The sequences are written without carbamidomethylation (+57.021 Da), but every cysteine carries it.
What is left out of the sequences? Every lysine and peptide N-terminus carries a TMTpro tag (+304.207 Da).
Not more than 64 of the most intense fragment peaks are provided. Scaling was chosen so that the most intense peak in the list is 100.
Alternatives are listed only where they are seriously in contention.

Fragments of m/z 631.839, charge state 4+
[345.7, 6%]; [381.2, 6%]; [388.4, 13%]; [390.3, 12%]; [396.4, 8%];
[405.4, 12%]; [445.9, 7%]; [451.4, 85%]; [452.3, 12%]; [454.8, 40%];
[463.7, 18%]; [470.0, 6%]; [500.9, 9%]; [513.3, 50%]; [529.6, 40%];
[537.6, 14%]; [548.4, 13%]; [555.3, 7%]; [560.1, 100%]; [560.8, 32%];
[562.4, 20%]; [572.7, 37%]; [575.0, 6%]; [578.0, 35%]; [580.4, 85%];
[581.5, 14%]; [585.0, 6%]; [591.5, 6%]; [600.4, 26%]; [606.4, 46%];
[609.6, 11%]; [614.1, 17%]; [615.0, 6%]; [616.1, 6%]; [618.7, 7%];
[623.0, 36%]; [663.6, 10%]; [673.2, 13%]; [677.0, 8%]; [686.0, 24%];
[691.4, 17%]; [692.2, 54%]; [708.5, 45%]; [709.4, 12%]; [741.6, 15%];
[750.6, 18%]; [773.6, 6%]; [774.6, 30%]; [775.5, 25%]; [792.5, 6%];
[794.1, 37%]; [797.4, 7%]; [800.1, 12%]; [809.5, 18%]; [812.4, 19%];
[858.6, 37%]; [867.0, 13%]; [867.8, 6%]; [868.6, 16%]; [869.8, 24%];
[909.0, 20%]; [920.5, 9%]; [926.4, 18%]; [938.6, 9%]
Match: GSCSTEVEKETQEK
Certainty: confident
PTMs: only the fixed ones
Chemical formula: C87[13C]21H181N21[15N]6O38S
Intensity explained: 45%
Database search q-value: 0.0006
From protein: V-type proton ATPase subunit G 1 (ATP6V1G1, O75348)
Location: 67-80
Organism: Homo sapiens
Fragment ions:
[345.7, 6%] unknown; [381.2, 6%] unknown; [388.4, 13%] unknown; [390.3, 12%] unknown; [396.4, 8%] unknown;
[405.4, 12%] y4++; [445.9, 7%] unknown; [451.4, 85%] y1+; [452.3, 12%] y1+ isotope; [454.8, 40%] unknown;
[463.7, 18%] unknown; [470.0, 6%] y5++; [500.9, 9%] y7+++; [513.3, 50%] b7++; [529.6, 40%] unknown;
[537.6, 14%] unknown; [548.4, 13%] unknown; [555.3, 7%] unknown; [560.1, 100%] unknown; [560.8, 32%] unknown;
[562.4, 20%] y2-H2O+; [572.7, 37%] unknown; [575.0, 6%] unknown; [578.0, 35%] b8++; [580.4, 85%] y2+;
[581.5, 14%] y2+ isotope; [585.0, 6%] unknown; [591.5, 6%] unknown; [600.4, 26%] unknown; [606.4, 46%] unknown;
[609.6, 11%] unknown; [614.1, 17%] unknown; [615.0, 6%] unknown; [616.1, 6%] unknown; [618.7, 7%] unknown;
[623.0, 36%] unknown; [663.6, 10%] unknown; [673.2, 13%] unknown; [677.0, 8%] unknown; [686.0, 24%] y6++;
[691.4, 17%] y3-NH3+; [692.2, 54%] unknown; [708.5, 45%] y3+; [709.4, 12%] y3+ isotope; [741.6, 15%] unknown;
[750.6, 18%] y7++; [773.6, 6%] unknown; [774.6, 30%] unknown; [775.5, 25%] unknown; [792.5, 6%] y4-NH3+;
[794.1, 37%] b9++; [797.4, 7%] b5+; [800.1, 12%] y8++; [809.5, 18%] y4+; [812.4, 19%] unknown;
[858.6, 37%] b10++; [867.0, 13%] unknown; [867.8, 6%] unknown; [868.6, 16%] unknown; [869.8, 24%] unknown;
[909.0, 20%] b11++; [920.5, 9%] y5-H2O+; [926.4, 18%] b6+; [938.6, 9%] y5+

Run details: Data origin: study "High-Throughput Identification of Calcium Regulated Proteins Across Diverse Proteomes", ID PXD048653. Sample source (organism): Homo sapiens. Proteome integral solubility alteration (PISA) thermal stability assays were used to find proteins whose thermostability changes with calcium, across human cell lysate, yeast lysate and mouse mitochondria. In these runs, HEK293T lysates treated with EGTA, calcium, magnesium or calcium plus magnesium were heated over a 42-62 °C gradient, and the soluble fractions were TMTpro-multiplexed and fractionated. Sample details: strain: HEK293T; material: cell lysate, soluble fraction after heating; treatment: thermal gradient 42-62 °C (PISA); fraction: 2. Protein digestion was performed with trypsin. Acquired on Orbitrap Eclipse with CID. MS2 resolution: low (0.5 m/z tolerance).